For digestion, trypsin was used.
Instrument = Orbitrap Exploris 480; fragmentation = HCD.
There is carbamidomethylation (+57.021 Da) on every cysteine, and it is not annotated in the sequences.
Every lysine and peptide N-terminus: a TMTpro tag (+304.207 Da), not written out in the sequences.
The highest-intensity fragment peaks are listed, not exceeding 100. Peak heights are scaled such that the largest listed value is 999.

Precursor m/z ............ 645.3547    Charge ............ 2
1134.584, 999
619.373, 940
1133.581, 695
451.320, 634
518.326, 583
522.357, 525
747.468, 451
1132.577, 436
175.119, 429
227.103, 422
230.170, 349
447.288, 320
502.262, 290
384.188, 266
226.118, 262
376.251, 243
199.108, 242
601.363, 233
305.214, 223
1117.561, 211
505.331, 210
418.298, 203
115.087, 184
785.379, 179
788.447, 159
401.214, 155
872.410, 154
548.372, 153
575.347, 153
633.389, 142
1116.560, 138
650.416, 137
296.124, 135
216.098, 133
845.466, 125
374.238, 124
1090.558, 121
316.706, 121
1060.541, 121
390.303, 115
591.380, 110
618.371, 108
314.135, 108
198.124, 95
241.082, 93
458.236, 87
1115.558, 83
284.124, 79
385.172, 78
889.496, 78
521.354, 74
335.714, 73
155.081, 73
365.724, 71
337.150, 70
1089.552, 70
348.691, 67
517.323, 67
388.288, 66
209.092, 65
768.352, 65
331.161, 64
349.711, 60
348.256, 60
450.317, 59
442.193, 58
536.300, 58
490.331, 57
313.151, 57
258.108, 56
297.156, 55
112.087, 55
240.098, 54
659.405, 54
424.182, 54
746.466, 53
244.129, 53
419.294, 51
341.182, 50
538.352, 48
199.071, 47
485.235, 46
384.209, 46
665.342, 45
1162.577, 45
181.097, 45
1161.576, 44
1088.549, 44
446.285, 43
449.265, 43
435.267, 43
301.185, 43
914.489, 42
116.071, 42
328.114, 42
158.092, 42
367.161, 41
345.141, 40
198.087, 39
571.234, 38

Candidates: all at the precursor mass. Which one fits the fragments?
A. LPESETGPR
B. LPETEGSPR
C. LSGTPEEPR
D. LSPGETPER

Candidate D: LSPGETPER.

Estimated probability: 99%
Ions assigned: immonium R-NH3 112.09, y(1)-NH3+ 158.09, y(1)+ 175.12, cleaved tag 305.21, y(3)-NH3+ 384.19, a(1)+ 390.30, y(3)+ 401.21, b(1)+ 418.30, y(4)-NH3+ 485.24, y(4)+ 502.26, b(2)+ 505.33, b(4)+ 659.41, y(7)-NH3+ 768.35, y(7)+ 785.38, b(5)+ 788.45, y(8)+ 872.41, b(6)+ 889.50
Apparently also in the isolation window: AAATPESQEPQAK (3+), giving b(2)+ 447.29, y(1)+ 451.32, b(3)+ 518.33, y(2)+ 522.36, b(4)+ 619.37, y(3)+ 650.42, y(4)+ 747.47, b(6)+ 845.47